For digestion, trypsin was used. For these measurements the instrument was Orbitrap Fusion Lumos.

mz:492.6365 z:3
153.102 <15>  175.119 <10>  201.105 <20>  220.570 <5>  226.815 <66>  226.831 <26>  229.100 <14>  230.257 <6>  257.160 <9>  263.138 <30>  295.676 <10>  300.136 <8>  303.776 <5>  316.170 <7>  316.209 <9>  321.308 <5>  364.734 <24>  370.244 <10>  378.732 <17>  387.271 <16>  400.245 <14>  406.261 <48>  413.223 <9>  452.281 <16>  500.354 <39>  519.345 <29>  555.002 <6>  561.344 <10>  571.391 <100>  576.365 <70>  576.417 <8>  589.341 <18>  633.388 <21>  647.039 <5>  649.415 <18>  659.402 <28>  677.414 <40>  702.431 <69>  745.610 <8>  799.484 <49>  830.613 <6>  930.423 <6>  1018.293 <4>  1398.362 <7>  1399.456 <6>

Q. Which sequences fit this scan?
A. (tmtpro)-TLGTPMAIIVR
Posterior probability: 0.95

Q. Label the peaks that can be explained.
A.
175.119,y1 +R
387.271,y3 +IV
500.354,y4 +I
571.391,y5 +A
702.431,y6 +M
799.484,y7 +P
400.245,y7 2+
406.261,b1 +(tmtpro)-T
519.345,b2 +L
576.365,b3 +G
677.414,b4 +T
257.160,y2-NH3
370.244,y3-NH3
659.402,b4-H2O
649.415,a4
201.105,internal-PM-CO
229.100,internal-PM
300.136,internal-PMA
316.170,internal-MAI
413.223,internal-PMAI